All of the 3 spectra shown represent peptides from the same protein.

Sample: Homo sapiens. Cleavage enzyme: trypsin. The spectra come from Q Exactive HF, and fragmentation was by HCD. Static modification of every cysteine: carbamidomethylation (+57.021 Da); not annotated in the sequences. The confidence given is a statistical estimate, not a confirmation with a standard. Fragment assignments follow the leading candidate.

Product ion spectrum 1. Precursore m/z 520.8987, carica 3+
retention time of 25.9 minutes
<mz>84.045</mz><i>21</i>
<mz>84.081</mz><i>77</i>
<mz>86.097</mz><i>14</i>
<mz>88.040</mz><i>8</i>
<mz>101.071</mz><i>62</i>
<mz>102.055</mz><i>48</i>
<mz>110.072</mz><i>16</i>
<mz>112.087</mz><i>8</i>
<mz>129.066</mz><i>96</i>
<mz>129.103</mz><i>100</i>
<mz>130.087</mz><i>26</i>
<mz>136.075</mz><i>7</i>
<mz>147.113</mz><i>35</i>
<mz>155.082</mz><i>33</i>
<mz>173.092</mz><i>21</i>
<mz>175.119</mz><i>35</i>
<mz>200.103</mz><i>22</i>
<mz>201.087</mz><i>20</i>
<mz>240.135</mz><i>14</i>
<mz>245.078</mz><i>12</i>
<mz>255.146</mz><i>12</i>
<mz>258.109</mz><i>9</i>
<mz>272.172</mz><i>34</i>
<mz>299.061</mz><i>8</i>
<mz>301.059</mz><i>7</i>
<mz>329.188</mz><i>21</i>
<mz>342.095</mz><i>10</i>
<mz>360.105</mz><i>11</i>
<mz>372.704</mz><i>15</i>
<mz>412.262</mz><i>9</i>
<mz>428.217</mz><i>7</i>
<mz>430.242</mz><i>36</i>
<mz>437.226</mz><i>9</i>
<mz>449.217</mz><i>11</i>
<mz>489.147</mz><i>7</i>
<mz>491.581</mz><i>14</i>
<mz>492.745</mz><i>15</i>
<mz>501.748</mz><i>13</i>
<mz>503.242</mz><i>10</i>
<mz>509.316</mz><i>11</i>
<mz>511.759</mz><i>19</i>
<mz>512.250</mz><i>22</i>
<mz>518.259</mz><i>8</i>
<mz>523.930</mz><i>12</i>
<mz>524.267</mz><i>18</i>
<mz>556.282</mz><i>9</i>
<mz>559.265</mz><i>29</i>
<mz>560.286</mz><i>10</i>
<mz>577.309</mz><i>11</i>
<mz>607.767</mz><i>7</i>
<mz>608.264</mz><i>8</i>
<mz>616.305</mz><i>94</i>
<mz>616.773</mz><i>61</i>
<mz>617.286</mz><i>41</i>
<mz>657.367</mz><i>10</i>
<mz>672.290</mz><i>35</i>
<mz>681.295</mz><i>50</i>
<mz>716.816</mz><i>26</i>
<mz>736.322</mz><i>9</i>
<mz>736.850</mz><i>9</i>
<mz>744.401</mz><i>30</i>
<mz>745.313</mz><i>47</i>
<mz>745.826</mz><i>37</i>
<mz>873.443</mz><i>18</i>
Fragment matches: 175.119 y1 +R, 272.172 y2 +P, 430.242 y4 +GT, 616.305 y6 +GE, 744.401 y7 +K, 372.704 y7(2+), 873.443 y8 +E, 437.226 y8(2+), 501.748 y9(2+) +E, 559.265 y10(2+) +D, 616.773 y11(2+) +D, 681.295 y12(2+) +E, 716.816 y13(2+) +A, 129.066 b2 +AG, 200.103 b3 +A, 255.146 y2-NH3, 428.217 y8-H2O(2+), 492.745 y9-H2O(2+), 607.767 y11-H2O(2+), 608.264 y11-NH3(2+), 672.290 y12-H2O(2+), 736.322 y14-H2O(2+), 101.071 a2, 173.092 internal AE-CO, 201.087 internal AE, 245.078 internal ED, 258.109 internal GAE, 342.095 internal EDD-H2O, 360.105 internal EDD, 489.147 internal EDDE, 84.045 imm(E-H2O), 84.081 imm(K-NH3), 88.040 imm(D), 102.055 imm(E), 112.087 imm(R-NH3)
Leading candidate: AGAEDDEEKGEGTPR 0.99

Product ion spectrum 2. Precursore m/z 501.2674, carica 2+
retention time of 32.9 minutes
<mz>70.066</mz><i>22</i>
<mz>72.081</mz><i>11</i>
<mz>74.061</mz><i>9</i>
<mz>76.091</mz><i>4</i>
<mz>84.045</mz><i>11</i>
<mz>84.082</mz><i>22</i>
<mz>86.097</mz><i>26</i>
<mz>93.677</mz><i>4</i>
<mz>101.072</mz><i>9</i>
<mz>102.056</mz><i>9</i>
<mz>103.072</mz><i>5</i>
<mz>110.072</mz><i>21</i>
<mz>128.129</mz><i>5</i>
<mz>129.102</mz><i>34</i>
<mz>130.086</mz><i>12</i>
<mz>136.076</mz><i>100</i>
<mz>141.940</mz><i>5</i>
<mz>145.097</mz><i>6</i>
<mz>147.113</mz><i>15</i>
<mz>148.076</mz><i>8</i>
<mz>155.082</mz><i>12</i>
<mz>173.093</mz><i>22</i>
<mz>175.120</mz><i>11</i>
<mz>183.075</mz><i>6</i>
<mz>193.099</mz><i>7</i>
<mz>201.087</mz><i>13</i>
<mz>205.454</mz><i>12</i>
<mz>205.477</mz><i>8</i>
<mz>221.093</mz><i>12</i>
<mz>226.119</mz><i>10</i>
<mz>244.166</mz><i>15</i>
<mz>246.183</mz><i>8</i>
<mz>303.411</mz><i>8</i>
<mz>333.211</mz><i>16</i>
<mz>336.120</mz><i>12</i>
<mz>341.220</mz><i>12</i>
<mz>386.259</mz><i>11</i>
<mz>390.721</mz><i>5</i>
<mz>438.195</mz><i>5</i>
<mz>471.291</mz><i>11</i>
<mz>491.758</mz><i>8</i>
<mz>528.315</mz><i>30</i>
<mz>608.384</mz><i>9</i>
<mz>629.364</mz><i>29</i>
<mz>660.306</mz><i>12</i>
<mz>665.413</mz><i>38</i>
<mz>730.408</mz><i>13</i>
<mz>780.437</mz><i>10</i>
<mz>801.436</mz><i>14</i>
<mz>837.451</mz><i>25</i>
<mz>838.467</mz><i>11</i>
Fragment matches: 147.113 y1 +K, 246.183 y2 +V, 471.291 y4 +PQ, 528.315 y5 +G, 629.364 y6 +T, 730.408 y7 +T, 801.436 y8 +A, 201.087 b2 +EA, 129.102 y1-H2O, 130.086 y1-NH3, 183.075 b2-H2O, 102.056 a1, 173.093 a2, 70.066 imm(P), 72.081 imm(V), 74.061 imm(T), 84.045 imm(E-H2O), 84.082 imm(K-NH3), 101.072 imm(Q)
Leading candidate: EAATTGPQVK 0.99

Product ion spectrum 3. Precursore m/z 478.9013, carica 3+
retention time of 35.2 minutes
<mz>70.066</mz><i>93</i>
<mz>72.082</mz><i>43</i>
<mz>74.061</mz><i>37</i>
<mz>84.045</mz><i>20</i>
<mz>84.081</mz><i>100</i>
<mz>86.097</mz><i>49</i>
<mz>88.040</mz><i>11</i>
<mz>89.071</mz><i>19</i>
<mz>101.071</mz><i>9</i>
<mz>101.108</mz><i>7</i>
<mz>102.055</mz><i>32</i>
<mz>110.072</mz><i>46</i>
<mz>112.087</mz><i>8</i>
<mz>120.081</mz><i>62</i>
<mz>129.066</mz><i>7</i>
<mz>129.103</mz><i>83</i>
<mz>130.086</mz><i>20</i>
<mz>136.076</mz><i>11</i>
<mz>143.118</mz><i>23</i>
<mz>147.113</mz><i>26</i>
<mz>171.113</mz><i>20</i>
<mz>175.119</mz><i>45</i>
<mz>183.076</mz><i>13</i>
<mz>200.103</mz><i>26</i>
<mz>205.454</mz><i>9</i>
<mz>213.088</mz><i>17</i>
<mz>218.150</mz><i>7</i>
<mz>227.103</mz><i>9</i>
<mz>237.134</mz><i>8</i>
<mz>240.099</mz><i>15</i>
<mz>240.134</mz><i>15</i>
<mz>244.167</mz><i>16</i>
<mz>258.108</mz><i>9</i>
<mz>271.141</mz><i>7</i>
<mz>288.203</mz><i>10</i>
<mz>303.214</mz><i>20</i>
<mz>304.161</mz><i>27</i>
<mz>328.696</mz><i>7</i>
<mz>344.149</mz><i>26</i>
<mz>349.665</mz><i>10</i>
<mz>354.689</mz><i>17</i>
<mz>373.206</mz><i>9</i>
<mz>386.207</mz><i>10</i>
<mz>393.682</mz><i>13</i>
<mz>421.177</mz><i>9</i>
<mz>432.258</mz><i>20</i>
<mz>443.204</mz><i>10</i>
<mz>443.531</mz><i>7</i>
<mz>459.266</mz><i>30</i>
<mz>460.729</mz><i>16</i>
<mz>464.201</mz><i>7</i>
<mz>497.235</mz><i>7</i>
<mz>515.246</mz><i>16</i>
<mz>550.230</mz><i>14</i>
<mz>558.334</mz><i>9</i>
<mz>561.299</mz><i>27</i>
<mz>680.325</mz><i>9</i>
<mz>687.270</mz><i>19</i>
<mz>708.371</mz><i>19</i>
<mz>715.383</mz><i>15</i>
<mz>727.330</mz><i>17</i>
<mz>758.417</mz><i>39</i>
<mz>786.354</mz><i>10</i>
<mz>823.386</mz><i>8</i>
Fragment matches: 175.119 y1 +R, 303.214 y2 +K, 432.258 y3 +E, 561.299 y4 +E, 708.371 y5 +F, 354.689 y5(2+), 823.386 y6 +D, 460.729 y7(2+) +P, 386.207 b3 +KEQ, 515.246 b4 +E, 727.330 b6 +PD, 240.134 b2-H2O, 497.235 b4-H2O, 101.108 a1, 70.066 imm(P), 84.045 imm(E-H2O), 84.081 imm(K-NH3), 88.040 imm(D), 101.071 imm(Q), 102.055 imm(E), 112.087 imm(R-NH3), 120.081 imm(F)
Leading candidate: KEQEPDFEEKR 0.99

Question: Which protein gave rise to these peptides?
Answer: Zinc finger CCCH domain-containing protein 18 (ZC3H18, Q86VM9).

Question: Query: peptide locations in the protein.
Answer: AGAEDDEEKGEGTPR (150-164), KEQEPDFEEKR (319-329), EAATTGPQVK (501-510).

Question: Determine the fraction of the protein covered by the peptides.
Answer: The covered part amounts to 36 of 953 residues (4%).